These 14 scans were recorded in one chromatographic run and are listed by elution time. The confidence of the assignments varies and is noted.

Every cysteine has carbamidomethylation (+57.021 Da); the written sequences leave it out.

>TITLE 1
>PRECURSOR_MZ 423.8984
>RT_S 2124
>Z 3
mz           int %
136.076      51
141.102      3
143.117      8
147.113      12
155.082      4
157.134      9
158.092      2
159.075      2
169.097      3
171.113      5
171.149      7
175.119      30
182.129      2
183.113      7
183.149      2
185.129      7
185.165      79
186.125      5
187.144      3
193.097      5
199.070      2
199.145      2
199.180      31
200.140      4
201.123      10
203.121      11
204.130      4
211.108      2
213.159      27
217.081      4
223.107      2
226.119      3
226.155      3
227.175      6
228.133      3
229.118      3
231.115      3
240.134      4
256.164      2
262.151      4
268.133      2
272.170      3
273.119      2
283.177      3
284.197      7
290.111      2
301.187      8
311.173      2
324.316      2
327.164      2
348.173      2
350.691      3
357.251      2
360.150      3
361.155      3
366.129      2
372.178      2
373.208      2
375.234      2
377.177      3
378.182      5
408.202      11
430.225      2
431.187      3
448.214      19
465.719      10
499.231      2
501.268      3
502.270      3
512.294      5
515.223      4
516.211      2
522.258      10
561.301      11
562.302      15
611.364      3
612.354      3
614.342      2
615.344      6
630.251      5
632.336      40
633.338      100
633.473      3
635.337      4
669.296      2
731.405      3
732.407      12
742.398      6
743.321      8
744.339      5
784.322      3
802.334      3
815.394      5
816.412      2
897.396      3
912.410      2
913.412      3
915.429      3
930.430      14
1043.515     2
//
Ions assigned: y1 = 175.119; y2 = 262.151; y3 = 375.234; y9 = 1043.515; y9^2+ = 522.258; b2 = 227.175; y1-NH3 = 158.092; a2 = 199.180
First choice: LIPDEQAQISR
Posterior probability: 0.75
Neutral mass: 1268.673 Da
Probably mixed in: LVALASDR (2+, m/z 422.75): b2 = 213.159; b3 = 284.197; y3 = 377.177; y4 = 448.214; y5 = 561.301; y6 = 632.336; y7 = 731.405

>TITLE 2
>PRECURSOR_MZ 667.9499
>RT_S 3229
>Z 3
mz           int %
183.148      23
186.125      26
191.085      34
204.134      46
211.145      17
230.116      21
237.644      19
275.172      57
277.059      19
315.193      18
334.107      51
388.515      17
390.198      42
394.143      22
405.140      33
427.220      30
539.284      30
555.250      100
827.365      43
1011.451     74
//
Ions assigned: y5 = 539.284; y8 = 827.365; y10 = 1011.451; b3 = 334.107; b4 = 405.140; a2 = 191.085; internal-PLTD = 427.220
First choice: MSDAPLTDCPSCGAAGTYK
Posterior probability: 0.90
Modified residues: only the fixed ones | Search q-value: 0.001 | Neutral mass: 2000.828 Da | Residues the ladder does not order: M1-D3, P5-C9, P10-S11, C12-A14, A15-K19

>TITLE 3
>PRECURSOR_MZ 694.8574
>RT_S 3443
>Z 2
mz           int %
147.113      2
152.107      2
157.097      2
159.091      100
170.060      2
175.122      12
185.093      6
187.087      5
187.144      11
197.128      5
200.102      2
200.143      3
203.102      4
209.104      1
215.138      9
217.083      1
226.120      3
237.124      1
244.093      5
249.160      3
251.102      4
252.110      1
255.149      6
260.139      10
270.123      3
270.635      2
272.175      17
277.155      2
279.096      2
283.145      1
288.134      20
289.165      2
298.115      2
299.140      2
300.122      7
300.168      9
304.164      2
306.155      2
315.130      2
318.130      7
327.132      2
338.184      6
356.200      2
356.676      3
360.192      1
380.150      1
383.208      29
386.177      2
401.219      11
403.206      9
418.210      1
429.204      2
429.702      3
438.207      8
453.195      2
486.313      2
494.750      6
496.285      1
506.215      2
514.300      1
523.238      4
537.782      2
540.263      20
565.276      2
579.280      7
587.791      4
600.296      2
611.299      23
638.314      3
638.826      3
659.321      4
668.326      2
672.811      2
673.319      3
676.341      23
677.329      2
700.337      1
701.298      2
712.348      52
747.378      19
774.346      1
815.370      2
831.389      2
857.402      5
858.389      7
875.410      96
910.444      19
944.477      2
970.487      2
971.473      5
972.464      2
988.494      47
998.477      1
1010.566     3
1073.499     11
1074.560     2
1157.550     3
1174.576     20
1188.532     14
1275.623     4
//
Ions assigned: y1 = 175.122; y2 = 289.165; y3 = 403.206; y4 = 540.263; y5 = 611.299; y5^2+ = 306.155; y6 = 712.348; y6^2+ = 356.676; y7 = 875.410; y7^2+ = 438.207; y8 = 988.494; y8^2+ = 494.750; y9 = 1174.576; y9^2+ = 587.791; y10 = 1275.623; y10^2+ = 638.314; b2 = 215.138; b3 = 401.219; b4 = 514.300; y3-NH3 = 386.177; y4-NH3 = 523.238; y7-H2O = 857.402; y7-NH3 = 858.389; y7-H2O^2+ = 429.204; y7-NH3^2+ = 429.702; y8-H2O = 970.487; y8-NH3 = 971.473; y9-NH3 = 1157.550; y9-NH3^2+ = 579.280; b2-H2O = 197.128; b3-H2O = 383.208; b4-H2O = 496.285; a2 = 187.144; internal-AH = 209.104; internal-LY-CO = 249.160; internal-HN = 252.110; internal-TW-CO = 260.139; internal-TW-H2O = 270.123; internal-WL-CO = 272.175; internal-LY = 277.155; internal-TW = 288.134; internal-WL = 300.168; Imm-W = 159.091
First choice: ITWLYTAHNNR
Posterior probability: 0.99
Modified residues: none | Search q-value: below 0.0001 | Neutral mass: 1387.700 Da | Residues the ladder does not order: none
Probably mixed in: TTDYYAPQFER (2+, m/z 695.82): b2 = 203.102; y2 = 304.164; b3 = 318.130; y5 = 676.341; y6 = 747.378; y7 = 910.444; y8 = 1073.499; y9 = 1188.532

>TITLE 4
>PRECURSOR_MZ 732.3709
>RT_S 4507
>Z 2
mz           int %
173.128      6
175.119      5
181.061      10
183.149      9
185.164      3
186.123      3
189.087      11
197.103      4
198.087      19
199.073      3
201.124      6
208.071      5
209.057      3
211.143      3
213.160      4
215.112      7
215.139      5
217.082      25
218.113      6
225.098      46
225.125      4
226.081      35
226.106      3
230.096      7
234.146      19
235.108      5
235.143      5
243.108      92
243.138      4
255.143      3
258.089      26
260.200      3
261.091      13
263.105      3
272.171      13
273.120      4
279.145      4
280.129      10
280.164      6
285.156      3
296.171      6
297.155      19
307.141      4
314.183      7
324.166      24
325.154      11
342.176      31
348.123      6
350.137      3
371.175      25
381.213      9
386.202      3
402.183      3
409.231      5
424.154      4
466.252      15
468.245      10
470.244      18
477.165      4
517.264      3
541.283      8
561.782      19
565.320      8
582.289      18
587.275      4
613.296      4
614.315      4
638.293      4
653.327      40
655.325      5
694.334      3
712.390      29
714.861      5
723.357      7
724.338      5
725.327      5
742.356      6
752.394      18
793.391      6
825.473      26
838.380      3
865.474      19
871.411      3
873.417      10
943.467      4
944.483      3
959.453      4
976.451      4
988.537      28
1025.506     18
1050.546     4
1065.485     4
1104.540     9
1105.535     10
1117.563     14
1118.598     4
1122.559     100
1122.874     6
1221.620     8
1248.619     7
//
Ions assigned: y2 = 234.146; y3 = 381.213; y4 = 468.245; y5 = 582.289; y6 = 653.327; y7 = 752.394; y8 = 865.474; y9 = 1025.506; y10 = 1122.559; y10^2+ = 561.782; y11 = 1221.620; b2 = 243.108; b3 = 342.176; y10-H2O = 1104.540; y10-NH3 = 1105.535; b2-H2O = 225.098; b2-NH3 = 226.081; b3-H2O = 324.166; b3-NH3 = 325.154; b6-H2O = 694.334; a2 = 215.112; a3 = 314.183; prec-H2O^2+ = 723.357; internal-LV-CO = 185.164; internal-LV = 213.160; internal-PC-CO = 230.096; internal-SF = 235.108; internal-PC = 258.089; internal-ANS = 273.120; internal-VAN = 285.156; internal-PCL = 371.175; internal-VPCL = 470.244; internal-PCLVA = 541.283; internal-PCLVAN = 655.325
First choice: QNVPCLVANSFSK
Posterior probability: 0.99
Modified residues: only the fixed ones | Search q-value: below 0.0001 | Neutral mass: 1462.727 Da | Residues the ladder does not order: Q1-N2, S12-K13

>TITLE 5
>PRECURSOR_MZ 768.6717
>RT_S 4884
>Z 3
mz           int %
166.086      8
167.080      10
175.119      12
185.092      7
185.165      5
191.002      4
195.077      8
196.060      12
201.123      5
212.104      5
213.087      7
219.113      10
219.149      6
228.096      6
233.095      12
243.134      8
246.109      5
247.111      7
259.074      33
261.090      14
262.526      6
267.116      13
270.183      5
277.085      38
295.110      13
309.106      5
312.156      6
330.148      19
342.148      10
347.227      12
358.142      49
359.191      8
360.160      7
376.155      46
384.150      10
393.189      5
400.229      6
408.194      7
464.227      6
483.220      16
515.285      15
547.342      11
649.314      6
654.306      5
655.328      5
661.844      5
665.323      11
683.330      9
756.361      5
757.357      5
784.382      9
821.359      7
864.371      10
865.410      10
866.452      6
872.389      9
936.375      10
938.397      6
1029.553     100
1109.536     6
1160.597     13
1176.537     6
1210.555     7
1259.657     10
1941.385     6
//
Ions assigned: y1 = 175.119; y3 = 393.189; y4 = 464.227; y6 = 649.314; y8 = 821.359; y9 = 936.375; b2 = 295.110; b3 = 408.194; y4-CH4SO = 400.229; y8-CH4SO = 757.357; y9-CH4SO = 872.389; a2 = 267.116
First choice: YMLVDGQGNFGSVDGDNAAAM[Oxidation]R
Posterior probability: 0.90
Modified residues: oxidation on M21 | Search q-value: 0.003 | Neutral mass: 2302.993 Da | Residues the ladder does not order: Y1-M2, V4-V13, G15-D16, N17-A18, A20-M21

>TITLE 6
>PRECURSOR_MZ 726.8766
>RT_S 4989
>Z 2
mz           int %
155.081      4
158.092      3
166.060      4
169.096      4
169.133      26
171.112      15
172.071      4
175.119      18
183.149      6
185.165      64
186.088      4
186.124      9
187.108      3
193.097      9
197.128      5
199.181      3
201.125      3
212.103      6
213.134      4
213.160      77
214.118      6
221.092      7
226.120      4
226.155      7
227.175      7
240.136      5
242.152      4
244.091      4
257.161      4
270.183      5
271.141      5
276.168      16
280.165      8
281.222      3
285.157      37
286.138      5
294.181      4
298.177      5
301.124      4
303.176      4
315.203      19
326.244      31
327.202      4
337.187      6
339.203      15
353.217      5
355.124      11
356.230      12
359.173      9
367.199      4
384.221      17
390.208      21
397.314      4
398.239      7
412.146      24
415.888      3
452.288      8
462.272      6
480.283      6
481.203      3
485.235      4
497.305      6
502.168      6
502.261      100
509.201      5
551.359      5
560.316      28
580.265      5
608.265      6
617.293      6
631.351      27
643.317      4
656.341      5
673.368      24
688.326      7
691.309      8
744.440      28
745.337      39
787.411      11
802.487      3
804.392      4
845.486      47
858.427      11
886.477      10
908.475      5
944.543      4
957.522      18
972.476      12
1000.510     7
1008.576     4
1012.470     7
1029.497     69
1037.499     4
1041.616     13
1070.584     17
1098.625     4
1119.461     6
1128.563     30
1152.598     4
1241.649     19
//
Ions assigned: y1 = 175.119; y2 = 303.176; y3 = 390.208; y5 = 560.316; y6 = 631.351; y7 = 744.440; y8 = 845.486; y9 = 944.543; y10 = 1041.616; y11 = 1098.625; b3 = 355.124; b4 = 412.146; b5 = 509.201; b6 = 608.265; y1-NH3 = 158.092; b7-H2O = 691.309; b8-H2O = 804.392; a5 = 481.203; internal-LAG = 242.152; internal-PVT-H2O = 280.165; internal-PVT = 298.177
First choice: [Gln->pyro-Glu]-QDQGPVTLAGISQR
Posterior probability: 0.99
Modified residues: cyclisation to pyroglutamate on the N-terminus | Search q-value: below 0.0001 | Neutral mass: 1451.739 Da | Residues the ladder does not order: Q1-Q3, G10-I11

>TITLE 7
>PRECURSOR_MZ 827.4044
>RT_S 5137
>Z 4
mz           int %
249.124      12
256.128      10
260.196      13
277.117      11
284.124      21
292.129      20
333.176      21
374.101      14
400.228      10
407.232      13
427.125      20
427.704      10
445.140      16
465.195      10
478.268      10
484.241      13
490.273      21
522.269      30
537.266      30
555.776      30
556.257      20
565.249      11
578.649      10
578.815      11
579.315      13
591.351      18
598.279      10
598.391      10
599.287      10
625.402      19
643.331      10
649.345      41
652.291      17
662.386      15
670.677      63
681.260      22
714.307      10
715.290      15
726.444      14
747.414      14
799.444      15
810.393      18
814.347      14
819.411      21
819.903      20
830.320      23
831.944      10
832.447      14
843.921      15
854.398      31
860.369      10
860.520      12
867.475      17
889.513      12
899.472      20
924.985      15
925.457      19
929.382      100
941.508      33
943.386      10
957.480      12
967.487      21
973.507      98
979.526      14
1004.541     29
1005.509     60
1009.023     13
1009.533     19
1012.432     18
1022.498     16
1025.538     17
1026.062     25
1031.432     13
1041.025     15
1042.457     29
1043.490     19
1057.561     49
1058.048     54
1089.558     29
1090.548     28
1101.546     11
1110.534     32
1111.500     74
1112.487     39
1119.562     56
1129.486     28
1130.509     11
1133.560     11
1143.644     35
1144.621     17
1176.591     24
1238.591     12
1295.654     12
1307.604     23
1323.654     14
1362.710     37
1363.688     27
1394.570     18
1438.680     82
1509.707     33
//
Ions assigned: y2 = 260.196; y3 = 407.232; y4 = 478.268; y5 = 591.351; y6 = 662.386; y7 = 799.444; y7^2+ = 400.228; y9^2+ = 522.269; y10^2+ = 578.815; y16^2+ = 899.472; y18^2+ = 1005.509; y18^3+ = 670.677; y19^2+ = 1041.025; y20^2+ = 1089.558; b5 = 484.241; b6 = 598.279; b8 = 814.347; b9 = 929.382; b10 = 1042.457; b11 = 1129.486; y6-CH4SO = 598.391; y9-CH4SO^2+ = 490.273; y16-CH4SO^2+ = 867.475; y18-CH4SO^2+ = 973.507; y19-CH4SO^2+ = 1009.023; y20-CH4SO^2+ = 1057.561; y23-NH3^2+ = 1238.591; y24-H2O^2+ = 1295.654; b11-H2O = 1111.500; b11-NH3 = 1112.487; internal-SPA = 256.128; internal-PGE = 284.124; y10^2+ isotope = 579.315; y19-CH4SO^2+ isotope = 1009.533
First choice: VPGETNTDDLSPAPDATTRPDIPM[Oxidation]HALAM[Oxidation]LK
Posterior probability: 0.99
Modified residues: oxidation on M24 and oxidation on M29 | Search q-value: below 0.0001 | Neutral mass: 3305.588 Da | Residues the ladder does not order: V1-T5, T7-D8, P14-D15, A16-D21, P23-M24, L30-K31

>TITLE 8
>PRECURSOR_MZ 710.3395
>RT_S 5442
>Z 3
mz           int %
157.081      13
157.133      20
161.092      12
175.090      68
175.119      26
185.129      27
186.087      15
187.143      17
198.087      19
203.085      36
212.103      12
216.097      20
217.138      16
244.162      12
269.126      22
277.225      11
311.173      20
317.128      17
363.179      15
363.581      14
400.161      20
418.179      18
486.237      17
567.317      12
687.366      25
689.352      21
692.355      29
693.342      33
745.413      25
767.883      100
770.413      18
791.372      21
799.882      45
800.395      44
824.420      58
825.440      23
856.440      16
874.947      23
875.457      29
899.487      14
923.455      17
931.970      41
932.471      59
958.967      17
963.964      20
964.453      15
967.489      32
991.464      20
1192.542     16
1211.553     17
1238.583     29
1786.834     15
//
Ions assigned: y1 = 175.119; y3 = 363.179; y6 = 770.413; y10 = 1238.583; y13^2+ = 799.882; y14^2+ = 856.440; y16^2+ = 963.964; b2 = 203.085; b3 = 317.128; b4 = 418.179; y11-NH3^2+ = 689.352; y13-CH4SO^2+ = 767.883; y13-NH3^2+ = 791.372; y14-CH4SO^2+ = 824.420; y16-CH4SO^2+ = 931.970; b4-H2O = 400.161; a2 = 175.090; y16-CH4SO^2+ isotope = 932.471
First choice: MANTIGM[Oxidation]RPNEQFFLMGR
Posterior probability: 0.90
Modified residues: oxidation on M7 | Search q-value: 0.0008 | Neutral mass: 2127.997 Da | Residues the ladder does not order: M1-A2, G6-R8, P9-Q12, F13-L15, M16-G17

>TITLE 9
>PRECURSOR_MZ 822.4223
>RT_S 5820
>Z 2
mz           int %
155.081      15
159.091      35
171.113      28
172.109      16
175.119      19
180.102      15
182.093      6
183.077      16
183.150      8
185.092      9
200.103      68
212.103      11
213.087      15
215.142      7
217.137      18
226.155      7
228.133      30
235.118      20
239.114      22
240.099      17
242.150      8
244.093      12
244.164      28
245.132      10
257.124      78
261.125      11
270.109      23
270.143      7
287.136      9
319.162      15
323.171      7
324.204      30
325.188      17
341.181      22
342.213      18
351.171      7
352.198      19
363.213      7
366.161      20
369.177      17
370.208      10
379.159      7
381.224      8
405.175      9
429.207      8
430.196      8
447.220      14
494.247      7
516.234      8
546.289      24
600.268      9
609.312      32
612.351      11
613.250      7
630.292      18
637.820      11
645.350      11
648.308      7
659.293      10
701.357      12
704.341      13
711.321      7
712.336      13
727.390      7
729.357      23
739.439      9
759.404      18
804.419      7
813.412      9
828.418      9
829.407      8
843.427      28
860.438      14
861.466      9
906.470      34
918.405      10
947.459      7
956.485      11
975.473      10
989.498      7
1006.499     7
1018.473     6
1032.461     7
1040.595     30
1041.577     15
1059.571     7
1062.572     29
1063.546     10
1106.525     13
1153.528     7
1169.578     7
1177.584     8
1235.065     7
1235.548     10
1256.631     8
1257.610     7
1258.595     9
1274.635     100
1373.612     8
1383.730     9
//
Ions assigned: y3 = 319.162; y4 = 447.220; y5 = 546.289; y6 = 645.350; y7 = 759.404; y8 = 906.470; y10 = 1062.572; y11 = 1177.584; y12 = 1274.635; y12^2+ = 637.820; b2 = 200.103; b3 = 257.124; b4 = 370.208; y4-H2O = 429.207; y4-NH3 = 430.196; y12-H2O = 1256.631; y12-NH3 = 1257.610; b2-H2O = 182.093; b2-NH3 = 183.077; b3-H2O = 239.114; b3-NH3 = 240.099; b4-H2O = 352.198; a2 = 172.109; a4 = 342.213; prec-H2O^2+ = 813.412; internal-AGL = 242.150; internal-PDG = 270.109; internal-PDGV = 369.177; internal-PDGVFN = 630.292
First choice: QAGLPDGVFNVVQGDK
Posterior probability: 0.99
Modified residues: none | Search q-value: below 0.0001 | Neutral mass: 1642.830 Da | Residues the ladder does not order: Q1-A2, G7-V8, G14-K16

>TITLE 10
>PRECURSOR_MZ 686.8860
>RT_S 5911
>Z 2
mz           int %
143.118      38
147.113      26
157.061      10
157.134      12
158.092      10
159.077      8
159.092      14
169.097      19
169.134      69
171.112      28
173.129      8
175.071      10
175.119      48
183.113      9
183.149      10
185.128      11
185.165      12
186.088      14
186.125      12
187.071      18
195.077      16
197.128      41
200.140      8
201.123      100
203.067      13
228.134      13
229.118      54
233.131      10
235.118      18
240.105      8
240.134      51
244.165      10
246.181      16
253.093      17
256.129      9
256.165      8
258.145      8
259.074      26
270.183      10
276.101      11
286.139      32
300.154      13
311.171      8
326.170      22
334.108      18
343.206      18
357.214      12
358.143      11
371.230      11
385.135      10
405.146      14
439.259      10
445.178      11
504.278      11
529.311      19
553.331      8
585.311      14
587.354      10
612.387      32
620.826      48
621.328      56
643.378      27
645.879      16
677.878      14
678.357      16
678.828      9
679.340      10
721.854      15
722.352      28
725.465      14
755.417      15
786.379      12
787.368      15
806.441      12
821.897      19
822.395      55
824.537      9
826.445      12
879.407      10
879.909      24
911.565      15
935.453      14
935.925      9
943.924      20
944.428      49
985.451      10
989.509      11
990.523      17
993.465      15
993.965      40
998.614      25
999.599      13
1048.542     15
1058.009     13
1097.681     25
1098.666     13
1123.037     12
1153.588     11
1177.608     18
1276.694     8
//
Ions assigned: y1 = 175.119; y5 = 612.387; y6 = 725.465; y7 = 824.537; y8 = 911.565; y9 = 998.614; y10 = 1097.681; b2 = 276.101; y1-NH3 = 158.092; b2-NH3 = 259.074; b3-CH4SO = 311.171; b3-NH3 = 358.143; b4-NH3 = 445.178; prec-H2O^2+ = 677.878
First choice: QM[Oxidation]VSSVLPLLNR
Posterior probability: 0.90
Modified residues: oxidation on M2 | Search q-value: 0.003 | Neutral mass: 1371.757 Da | Residues the ladder does not order: Q1-M2, P8-N11

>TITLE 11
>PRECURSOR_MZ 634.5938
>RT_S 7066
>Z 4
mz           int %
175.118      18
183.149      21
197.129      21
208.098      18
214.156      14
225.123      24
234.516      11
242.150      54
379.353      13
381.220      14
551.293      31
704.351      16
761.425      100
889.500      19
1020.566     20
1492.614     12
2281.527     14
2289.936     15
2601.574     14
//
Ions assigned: y1 = 175.118; y5 = 551.293; y7 = 761.425; y7^2+ = 381.220; b2 = 242.150; b8 = 1020.566; b2-NH3 = 225.123; a2 = 214.156
First choice: LQLQQFVYHSGTLMKPIYAAAR
Posterior probability: 0.60
Neutral mass: 2534.346 Da

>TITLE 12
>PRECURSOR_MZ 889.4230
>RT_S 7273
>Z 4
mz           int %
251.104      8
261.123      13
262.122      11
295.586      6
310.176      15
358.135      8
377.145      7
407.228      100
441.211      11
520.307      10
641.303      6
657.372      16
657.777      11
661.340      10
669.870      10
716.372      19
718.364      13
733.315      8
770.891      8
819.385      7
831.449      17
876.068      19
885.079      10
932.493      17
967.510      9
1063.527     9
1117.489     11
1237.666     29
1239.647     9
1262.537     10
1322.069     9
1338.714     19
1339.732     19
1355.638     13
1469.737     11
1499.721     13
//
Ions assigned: y2 = 310.176; y3 = 407.228; y4 = 520.307; y5 = 657.372
First choice: LSYGSSGSGSSM[Oxidation]HLSGELFNSM[Oxidation]TGLHIQHIPYK
Posterior probability: 0.60
Neutral mass: 3553.663 Da

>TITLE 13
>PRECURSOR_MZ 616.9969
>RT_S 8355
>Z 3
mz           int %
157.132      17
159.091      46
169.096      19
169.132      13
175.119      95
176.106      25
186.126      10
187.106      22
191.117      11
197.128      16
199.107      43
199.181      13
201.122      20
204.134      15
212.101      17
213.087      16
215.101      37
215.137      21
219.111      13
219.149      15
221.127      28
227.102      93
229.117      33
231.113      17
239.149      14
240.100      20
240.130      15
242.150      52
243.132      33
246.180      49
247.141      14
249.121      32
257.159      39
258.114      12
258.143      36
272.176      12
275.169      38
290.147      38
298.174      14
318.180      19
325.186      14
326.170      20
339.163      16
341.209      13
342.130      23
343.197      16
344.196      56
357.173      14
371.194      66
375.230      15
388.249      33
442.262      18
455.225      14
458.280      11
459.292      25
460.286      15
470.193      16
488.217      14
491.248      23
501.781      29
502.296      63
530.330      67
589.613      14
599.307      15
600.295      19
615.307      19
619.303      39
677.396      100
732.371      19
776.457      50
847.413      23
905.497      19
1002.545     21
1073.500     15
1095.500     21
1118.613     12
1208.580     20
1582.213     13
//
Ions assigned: y2 = 275.169; y3 = 388.249; y4 = 459.292; y5 = 530.330; y6 = 677.396; y7 = 776.457; y8 = 905.497; y9 = 1002.545; y9^2+ = 501.781; b2 = 249.121; b4 = 491.248; b5 = 619.303; b7 = 847.413; b9 = 1073.500; y2-NH3 = 258.143; y4-NH3 = 442.262; y5-NH3^2+ = 257.159; b2-H2O = 231.113; b3-H2O = 344.196; a2 = 221.127; internal-FAA = 290.147; internal-VFA = 318.180; internal-IDP = 326.170; internal-DPE = 342.130; internal-QID = 357.173; internal-PEVFAA = 615.307
First choice: FTIEQIDPEVFAAIQK
Posterior probability: 0.99
Modified residues: none | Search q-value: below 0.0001 | Neutral mass: 1847.969 Da | Residues the ladder does not order: F1-T2, I3-E4, I6-D7, Q15-K16

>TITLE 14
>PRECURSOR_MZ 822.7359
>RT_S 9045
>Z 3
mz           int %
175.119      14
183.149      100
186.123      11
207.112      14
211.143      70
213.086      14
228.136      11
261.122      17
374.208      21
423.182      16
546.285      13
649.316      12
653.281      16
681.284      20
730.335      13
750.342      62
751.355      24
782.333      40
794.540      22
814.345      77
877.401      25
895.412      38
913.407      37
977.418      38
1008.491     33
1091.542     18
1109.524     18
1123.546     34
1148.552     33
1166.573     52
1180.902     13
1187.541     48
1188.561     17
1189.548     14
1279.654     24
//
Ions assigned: y6 = 814.345; y7 = 977.418; y9 = 1187.541; b6 = 681.284; b7 = 782.333; b8 = 895.412; b9 = 1008.491; b11 = 1166.573; b12 = 1279.654; y2-NH3 = 261.122; y7-CH4SO = 913.407; y9-CH4SO = 1123.546; b8-H2O = 877.401; b10-H2O = 1091.542; b11-H2O = 1148.552; internal-LP-CO = 183.149; internal-LP = 211.143; internal-PLY = 374.208
First choice: DADELHTLLTGLPLYPYM[Oxidation]EMK
Posterior probability: 0.50
Lower-ranked matches: DADELHTLLTGLPLYPYMEM[Oxidation]K (0.40)
The site of the modification is ambiguous.
Neutral mass: 2465.186 Da

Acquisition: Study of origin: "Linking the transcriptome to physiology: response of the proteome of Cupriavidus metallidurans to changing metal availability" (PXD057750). The biological source of the sample is Cupriavidus metallidurans CH34. Recorded for this sample: medium: Tris-buffered mineral salt medium with sodium gluconate. Digestion protease: trypsin. Mass spectrometer Orbitrap Exploris 480, fragmentation HCD.